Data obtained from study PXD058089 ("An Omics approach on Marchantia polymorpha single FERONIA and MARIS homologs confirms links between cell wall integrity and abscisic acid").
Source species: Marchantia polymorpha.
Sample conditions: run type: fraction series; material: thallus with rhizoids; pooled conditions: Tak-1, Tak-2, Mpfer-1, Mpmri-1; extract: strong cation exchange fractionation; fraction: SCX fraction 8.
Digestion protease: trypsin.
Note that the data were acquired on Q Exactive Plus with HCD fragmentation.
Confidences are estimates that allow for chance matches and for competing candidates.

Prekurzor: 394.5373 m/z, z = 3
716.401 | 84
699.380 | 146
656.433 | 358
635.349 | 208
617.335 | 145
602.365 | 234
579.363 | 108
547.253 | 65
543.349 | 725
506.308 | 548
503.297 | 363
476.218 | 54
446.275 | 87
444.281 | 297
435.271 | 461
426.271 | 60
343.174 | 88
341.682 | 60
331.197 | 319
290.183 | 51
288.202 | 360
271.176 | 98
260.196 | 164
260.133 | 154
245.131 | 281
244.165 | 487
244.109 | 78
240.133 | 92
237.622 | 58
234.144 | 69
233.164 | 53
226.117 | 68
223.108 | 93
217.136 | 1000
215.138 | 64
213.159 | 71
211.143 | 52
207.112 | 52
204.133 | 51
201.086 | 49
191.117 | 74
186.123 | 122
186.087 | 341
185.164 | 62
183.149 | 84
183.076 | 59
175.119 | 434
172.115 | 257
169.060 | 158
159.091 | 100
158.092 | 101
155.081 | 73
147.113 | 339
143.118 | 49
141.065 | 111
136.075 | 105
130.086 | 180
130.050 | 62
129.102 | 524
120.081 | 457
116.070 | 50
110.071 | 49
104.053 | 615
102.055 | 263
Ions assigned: immonium E at 102.055, immonium M at 104.053, immonium F at 120.081, y1-NH3 at 158.092, y1 at 175.119, y2-NH3 at 271.176, y2 at 288.202, y3 at 435.271, b4 at 476.218, y4 at 506.308, b5 at 547.253, y5-H2O at 617.335, y5 at 635.349
Call: MKDTAEAFLR (very strong, 99%)
Formula: C51H84N14O16S | Precursor mass error: -0.8 ppm | Explained intensity: 30% | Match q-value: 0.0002